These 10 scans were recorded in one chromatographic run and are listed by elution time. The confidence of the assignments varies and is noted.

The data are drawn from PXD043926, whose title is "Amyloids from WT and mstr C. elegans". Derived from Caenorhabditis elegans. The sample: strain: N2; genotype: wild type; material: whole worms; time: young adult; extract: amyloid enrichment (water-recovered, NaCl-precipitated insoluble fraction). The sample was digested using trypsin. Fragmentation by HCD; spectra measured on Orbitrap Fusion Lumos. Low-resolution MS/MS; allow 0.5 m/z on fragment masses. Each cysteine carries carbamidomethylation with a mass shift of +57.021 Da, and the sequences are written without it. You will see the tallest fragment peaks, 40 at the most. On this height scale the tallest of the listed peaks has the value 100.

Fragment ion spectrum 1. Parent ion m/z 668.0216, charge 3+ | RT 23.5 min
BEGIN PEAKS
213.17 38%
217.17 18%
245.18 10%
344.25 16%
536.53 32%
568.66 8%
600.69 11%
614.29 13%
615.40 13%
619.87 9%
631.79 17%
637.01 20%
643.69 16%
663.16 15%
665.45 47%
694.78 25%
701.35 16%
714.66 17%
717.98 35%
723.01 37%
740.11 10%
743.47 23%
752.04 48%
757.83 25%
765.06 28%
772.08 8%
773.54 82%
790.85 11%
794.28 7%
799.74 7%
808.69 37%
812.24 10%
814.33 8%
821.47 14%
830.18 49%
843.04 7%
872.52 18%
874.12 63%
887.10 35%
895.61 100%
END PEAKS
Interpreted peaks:
- y16 2+, 895.61
- y14 2+, 773.54
- y15 2+, 830.18
- b2, 213.17
- y13 2+, 723.01
- y12 2+, 694.78
- y11 2+, 637.01
- b3, 344.25
- y6, 701.35
- b6, 615.40
- b15-NH3 2+, 799.74
Suggested sequence: VIMITGDNK[Carbamyl]NTAEAIGRR [35%] or another sequence or form [65%]

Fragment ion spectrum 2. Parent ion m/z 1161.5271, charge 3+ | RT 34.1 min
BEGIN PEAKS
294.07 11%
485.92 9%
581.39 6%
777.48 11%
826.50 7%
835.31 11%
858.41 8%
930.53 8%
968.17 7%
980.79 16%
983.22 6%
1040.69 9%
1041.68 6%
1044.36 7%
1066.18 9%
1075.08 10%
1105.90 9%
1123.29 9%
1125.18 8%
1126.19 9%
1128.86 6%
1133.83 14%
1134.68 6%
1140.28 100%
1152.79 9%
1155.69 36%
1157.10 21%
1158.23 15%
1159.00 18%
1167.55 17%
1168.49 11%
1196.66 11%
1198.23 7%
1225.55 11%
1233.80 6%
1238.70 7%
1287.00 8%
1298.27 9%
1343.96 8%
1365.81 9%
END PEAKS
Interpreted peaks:
- b9, 1167.55
- y14 2+, 777.48
- b14 2+, 835.31
- y10, 1225.55
- b9 isotope, 1168.49
- y2, 294.07
- y19 2+, 1066.18
- y7, 858.41
- b18 2+, 1044.36
- b20 2+, 1128.86
Suggested sequence: FRCPEAMFQPSFLGMESAGIHETSYNSIM[Oxidation]K selected as M+1 [85%] or another sequence or form [15%]
Molecular formula: C152H229N39O47S4
Monoisotopic mass: 3480.5611 Da
Intensity explained: 20%
From protein: Actin-1 (act-1, P0DM41)
Residues: 256-285

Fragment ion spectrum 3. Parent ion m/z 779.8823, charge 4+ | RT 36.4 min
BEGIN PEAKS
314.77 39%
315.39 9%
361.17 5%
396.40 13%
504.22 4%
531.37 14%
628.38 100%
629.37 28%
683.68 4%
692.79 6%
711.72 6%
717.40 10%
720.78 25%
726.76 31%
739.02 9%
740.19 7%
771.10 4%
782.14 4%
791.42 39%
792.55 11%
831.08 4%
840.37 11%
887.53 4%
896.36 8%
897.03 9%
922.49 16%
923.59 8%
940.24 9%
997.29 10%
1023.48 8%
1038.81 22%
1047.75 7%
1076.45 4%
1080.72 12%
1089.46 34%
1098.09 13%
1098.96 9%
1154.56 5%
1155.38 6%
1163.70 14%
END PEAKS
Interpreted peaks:
- y6, 628.38
- y7, 791.42
- y6 2+, 314.77
- b20-H2O 2+ or b20-NH3 2+, 1089.46
- y6 isotope, 629.37
- b19-H2O 2+, 1038.81
- y8, 922.49
- b21 2+ or y22-H2O 2+, 1163.70
- y5, 531.37
- b20 2+, 1098.09
- y7 2+, 396.40
- y7 isotope, 792.55
- b14 2+, 840.37
- b18 2+, 997.29
- b16 2+, 940.24
- y9, 1023.48
- y8 isotope, 923.59
- b15 2+, 896.36
- b19 2+, 1047.75
- b21-H2O 2+, 1154.56
- b15-H2O 2+, 887.53
- b4, 504.22
- y22 3+, 782.14
Suggested sequence: CDIDIRKDLYAN[Deamidated]TVLSGGTTMYPGIADR [65%] or CDIDIR[Deamidated]KDLYANTVLSGGTTMYPGIADR [10%] or another sequence or form [25%]

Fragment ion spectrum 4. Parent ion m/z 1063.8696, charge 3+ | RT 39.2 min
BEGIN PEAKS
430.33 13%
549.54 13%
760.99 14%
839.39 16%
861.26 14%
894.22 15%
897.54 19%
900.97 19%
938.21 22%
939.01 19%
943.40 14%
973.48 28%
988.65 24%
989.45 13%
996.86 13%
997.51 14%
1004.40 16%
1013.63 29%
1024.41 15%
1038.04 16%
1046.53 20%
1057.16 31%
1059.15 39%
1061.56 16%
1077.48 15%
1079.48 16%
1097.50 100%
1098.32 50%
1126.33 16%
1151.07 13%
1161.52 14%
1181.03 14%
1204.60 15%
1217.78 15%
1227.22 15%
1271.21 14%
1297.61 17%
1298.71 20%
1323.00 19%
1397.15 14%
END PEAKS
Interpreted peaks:
- y9, 1097.50
- y9 isotope, 1098.32
- b20 2+, 1046.53
- y11, 1297.61
- y9-H2O, 1079.48
- b9-NH3, 1004.40
- b10-NH3, 1061.56
- b11-H2O, 1161.52
- y9 2+, 549.54
Suggested sequence: MKETAEAFLGTTVKDAVVTVPAYFNDSQR selected as M+1 [60%] or another sequence or form [40%]

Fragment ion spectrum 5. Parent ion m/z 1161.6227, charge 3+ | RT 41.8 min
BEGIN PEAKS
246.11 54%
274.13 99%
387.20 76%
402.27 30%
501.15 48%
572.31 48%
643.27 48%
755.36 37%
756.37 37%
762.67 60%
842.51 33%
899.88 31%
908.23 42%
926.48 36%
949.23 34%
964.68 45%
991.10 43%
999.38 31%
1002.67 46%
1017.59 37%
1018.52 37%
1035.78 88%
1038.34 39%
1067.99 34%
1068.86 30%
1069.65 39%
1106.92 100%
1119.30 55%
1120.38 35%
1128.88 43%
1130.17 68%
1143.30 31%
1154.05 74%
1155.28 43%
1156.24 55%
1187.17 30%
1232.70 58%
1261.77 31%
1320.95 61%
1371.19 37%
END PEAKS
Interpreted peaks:
- b2, 274.13
- b3, 387.20
- a2, 246.11
- y9, 1017.59
- b16 2+, 842.51
- y16 2+, 899.88
Suggested sequence: CIIPNEKKASGVIDSALVLNQLTCNGVLEGIR selected as M+1 [45%] or CIIPNEKKASGVIDSALVLNQLTCN[Deamidated]GVLEGIR [10%] or another sequence or form [45%]

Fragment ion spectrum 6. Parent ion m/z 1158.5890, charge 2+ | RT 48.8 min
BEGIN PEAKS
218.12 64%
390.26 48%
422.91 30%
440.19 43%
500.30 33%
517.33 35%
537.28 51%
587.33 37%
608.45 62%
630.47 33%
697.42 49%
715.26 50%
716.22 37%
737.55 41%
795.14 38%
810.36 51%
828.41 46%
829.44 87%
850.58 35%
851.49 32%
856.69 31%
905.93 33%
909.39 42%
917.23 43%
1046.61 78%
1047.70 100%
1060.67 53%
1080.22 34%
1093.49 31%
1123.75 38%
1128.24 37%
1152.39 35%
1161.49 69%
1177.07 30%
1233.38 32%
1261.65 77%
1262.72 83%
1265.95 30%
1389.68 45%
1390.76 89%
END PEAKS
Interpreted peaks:
- y10, 1046.61
- y12, 1261.65
- y2, 218.12
- y6, 608.45
- y5, 537.28
- b8-H2O, 810.36
- b7, 715.26
- b7-H2O, 697.42
- y4, 390.26
- b8, 828.41
- y13, 1389.68
- b5-H2O, 440.19
- b9-H2O, 909.39
- b6, 587.33
- y8, 850.58
Suggested sequence: GGTLEEQIVQTNPVLEAFGN[Deamidated]AK [98%]
Molecular formula: C101H162N26O36
Monoisotopic mass: 2315.1645 Da
Intensity explained: 41%
From protein: Myosin-3 (myo-3, P12844)
Residues: 216-237

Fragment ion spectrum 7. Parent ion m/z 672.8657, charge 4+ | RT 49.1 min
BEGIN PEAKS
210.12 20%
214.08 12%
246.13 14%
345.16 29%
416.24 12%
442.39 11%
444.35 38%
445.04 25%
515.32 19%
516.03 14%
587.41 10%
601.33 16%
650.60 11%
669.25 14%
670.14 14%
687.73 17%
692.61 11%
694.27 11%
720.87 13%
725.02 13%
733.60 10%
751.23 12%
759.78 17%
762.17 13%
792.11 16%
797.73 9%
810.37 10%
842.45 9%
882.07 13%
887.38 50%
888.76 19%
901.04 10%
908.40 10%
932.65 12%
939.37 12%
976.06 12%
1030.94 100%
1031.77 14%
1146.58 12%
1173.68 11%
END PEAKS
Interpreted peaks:
- y18 2+, 1030.94
- y9, 887.38
- y9 2+, 444.35
- y5, 515.32
- b13 2+, 762.17
- y16 2+, 908.40
- b15 2+, 901.04
Suggested sequence: LAVNMVPFPRLHFFMPGFAPLSAK selected as M+1 [90%]
Molecular formula: C130H195N31O27S2
Monoisotopic mass: 2686.4280 Da
Intensity explained: 35%

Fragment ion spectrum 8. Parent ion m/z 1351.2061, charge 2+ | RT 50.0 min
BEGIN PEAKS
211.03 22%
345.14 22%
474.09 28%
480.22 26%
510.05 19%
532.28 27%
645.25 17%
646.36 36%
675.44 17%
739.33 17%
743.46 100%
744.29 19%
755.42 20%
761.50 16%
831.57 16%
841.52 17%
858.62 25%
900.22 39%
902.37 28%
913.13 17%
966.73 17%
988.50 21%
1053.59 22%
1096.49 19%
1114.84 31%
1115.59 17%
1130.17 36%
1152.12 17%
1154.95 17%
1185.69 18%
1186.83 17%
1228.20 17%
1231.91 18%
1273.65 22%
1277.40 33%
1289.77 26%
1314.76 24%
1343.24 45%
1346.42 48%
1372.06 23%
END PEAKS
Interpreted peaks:
- y7, 743.46
- y16 2+, 900.22
- b11 or b21 2+, 1114.84
- y4, 474.09
- b9, 902.37
- b5, 532.28
- y8, 858.62
- y3, 345.14
- b11-H2O, 1096.49
- y7 isotope, 744.29
- b6, 645.25
- y8-NH3, 841.52
- b8, 831.57
Suggested sequence: KQSGMIDAALVLNQLTCN[Deamidated]GVLEGIR [85%] or another sequence or form [15%]
Molecular formula: C114H197N33O38S2
Monoisotopic mass: 2700.3939 Da
Intensity explained: 38%

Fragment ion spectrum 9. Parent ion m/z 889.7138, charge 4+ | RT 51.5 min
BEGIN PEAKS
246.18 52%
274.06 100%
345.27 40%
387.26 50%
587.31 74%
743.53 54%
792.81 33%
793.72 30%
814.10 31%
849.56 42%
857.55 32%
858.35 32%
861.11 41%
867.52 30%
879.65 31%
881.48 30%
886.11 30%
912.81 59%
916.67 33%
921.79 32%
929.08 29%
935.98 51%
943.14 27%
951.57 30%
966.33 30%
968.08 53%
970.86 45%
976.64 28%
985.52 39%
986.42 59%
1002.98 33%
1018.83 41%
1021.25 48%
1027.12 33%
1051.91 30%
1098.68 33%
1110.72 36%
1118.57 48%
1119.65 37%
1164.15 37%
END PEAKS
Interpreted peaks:
- b2, 274.06
- y5, 587.31
- y7, 743.53
- a2, 246.18
- y17 2+ or b17 2+, 935.98
- b3, 387.26
- y3, 345.27
- b20 2+, 1098.68
Suggested sequence: CIIPNEKKQSGMIDAALVLNQLTCN[Deamidated]GVLEGIR [40%] or CIIPN[Deamidated]EKKQSGMIDAALVLNQLTCNGVLEGIR [30%] or CIIPNEKKQ[Deamidated]SGMIDAALVLNQLTCNGVLEGIR [5%] or another sequence or form [25%]

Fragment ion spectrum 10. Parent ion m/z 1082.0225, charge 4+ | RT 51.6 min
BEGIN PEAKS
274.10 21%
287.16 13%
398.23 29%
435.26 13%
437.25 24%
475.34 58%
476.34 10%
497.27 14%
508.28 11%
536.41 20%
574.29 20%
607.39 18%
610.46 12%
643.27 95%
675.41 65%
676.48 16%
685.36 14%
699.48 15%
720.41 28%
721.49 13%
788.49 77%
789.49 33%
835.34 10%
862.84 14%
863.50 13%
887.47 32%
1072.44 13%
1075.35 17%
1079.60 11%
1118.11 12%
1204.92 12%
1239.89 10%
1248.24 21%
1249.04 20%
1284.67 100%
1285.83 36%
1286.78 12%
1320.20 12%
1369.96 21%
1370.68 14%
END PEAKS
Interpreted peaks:
- y12, 1284.67
- y12 2+, 643.27
- y7, 788.49
- y6, 675.41
- y4, 475.34
- y12 isotope, 1285.83
- y7 isotope, 789.49
- y8, 887.47
- b6, 720.41
- b3, 437.25
- y23 2+, 1248.24
- y26 2+, 1369.96
- b2, 274.10
- b4, 536.41
- y5, 574.29
- b5, 607.39
- y6 isotope, 676.48
- y13 2+, 699.48
- b6 isotope, 721.49
- y2-NH3, 287.16
- y22 2+, 1204.92
- a4 or y9 2+, 508.28
- y4 isotope, 476.34
- b7, 835.34
Suggested sequence: LCYVALDFEQEM[Oxidation]ATAASSSSLEKSYELPDGQVITVGNER selected as M+1 [85%] or another sequence or form [15%]
Molecular formula: C185H291N47O68S2
Monoisotopic mass: 4323.0199 Da
Intensity explained: 77%